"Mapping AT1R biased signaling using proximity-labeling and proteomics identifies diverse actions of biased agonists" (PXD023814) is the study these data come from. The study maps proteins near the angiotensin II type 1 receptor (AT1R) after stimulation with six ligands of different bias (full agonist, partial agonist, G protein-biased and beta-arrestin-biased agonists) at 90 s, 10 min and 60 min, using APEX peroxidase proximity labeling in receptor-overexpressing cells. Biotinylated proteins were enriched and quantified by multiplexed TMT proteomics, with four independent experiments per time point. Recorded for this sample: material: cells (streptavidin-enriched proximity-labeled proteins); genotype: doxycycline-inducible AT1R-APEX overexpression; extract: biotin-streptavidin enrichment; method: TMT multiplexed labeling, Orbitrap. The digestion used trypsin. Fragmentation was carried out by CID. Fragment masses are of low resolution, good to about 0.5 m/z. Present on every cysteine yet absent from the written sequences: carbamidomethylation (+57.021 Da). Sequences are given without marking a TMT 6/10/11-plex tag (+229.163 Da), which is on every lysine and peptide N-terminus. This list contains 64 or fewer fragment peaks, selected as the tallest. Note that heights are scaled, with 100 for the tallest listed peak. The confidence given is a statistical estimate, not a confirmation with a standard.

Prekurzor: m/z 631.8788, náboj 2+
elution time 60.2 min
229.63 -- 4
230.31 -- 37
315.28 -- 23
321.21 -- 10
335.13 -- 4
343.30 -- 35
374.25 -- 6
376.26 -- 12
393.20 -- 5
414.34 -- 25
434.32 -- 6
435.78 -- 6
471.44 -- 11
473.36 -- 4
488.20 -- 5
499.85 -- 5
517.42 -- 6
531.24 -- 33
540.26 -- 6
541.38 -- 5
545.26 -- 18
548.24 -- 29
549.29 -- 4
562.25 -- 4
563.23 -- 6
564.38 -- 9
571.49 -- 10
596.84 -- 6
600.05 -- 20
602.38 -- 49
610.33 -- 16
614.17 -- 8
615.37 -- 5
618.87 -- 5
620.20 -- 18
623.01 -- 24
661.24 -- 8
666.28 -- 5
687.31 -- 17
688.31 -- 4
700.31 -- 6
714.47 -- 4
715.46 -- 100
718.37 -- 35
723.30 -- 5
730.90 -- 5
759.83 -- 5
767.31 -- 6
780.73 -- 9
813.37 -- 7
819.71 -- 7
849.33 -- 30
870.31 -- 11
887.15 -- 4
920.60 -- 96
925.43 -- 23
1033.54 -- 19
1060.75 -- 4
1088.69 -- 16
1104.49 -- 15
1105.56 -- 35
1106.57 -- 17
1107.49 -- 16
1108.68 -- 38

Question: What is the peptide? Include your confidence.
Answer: IAMGIPLYR, probability 99%

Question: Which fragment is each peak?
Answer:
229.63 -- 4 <?>
230.31 -- 37 <?>
315.28 -- 23 <a(1)>
321.21 -- 10 <y(2)-NH3>
335.13 -- 4 <?>
343.30 -- 35 <b(1)>
374.25 -- 6 <?>
376.26 -- 12 <?>
393.20 -- 5 <?>
414.34 -- 25 <b(2)>
434.32 -- 6 <y(3)-NH3>
435.78 -- 6 <?>
471.44 -- 11 <?>
473.36 -- 4 <?>
488.20 -- 5 <?>
499.85 -- 5 <?>
517.42 -- 6 <a(3)>
531.24 -- 33 <?>
540.26 -- 6 <?>
541.38 -- 5 <?>
545.26 -- 18 <b(3)>
548.24 -- 29 <y(4)>
549.29 -- 4 <y(4) iso1>
562.25 -- 4 <?>
563.23 -- 6 <?>
564.38 -- 9 <?>
571.49 -- 10 <?>
596.84 -- 6 <?>
600.05 -- 20 <?>
602.38 -- 49 <b(4)>
610.33 -- 16 <?>
614.17 -- 8 <?>
615.37 -- 5 <?>
618.87 -- 5 <?>
620.20 -- 18 <?>
623.01 -- 24 <prec-H2O(2+)>
661.24 -- 8 <?>
666.28 -- 5 <?>
687.31 -- 17 <?>
688.31 -- 4 <?>
700.31 -- 6 <?>
714.47 -- 4 <?>
715.46 -- 100 <b(5)>
718.37 -- 35 <y(6)>
723.30 -- 5 <?>
730.90 -- 5 <?>
759.83 -- 5 <?>
767.31 -- 6 <?>
780.73 -- 9 <?>
813.37 -- 7 <?>
819.71 -- 7 <?>
849.33 -- 30 <y(7)>
870.31 -- 11 <?>
887.15 -- 4 <?>
920.60 -- 96 <y(8)>
925.43 -- 23 <b(7)>
1033.54 -- 19 <?>
1060.75 -- 4 <a(8)>
1088.69 -- 16 <b(8)>
1104.49 -- 15 <?>
1105.56 -- 35 <?>
1106.57 -- 17 <?>
1107.49 -- 16 <?>
1108.68 -- 38 <?>

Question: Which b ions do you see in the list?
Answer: b1, b2, b3, b4, b5, b7 and b8.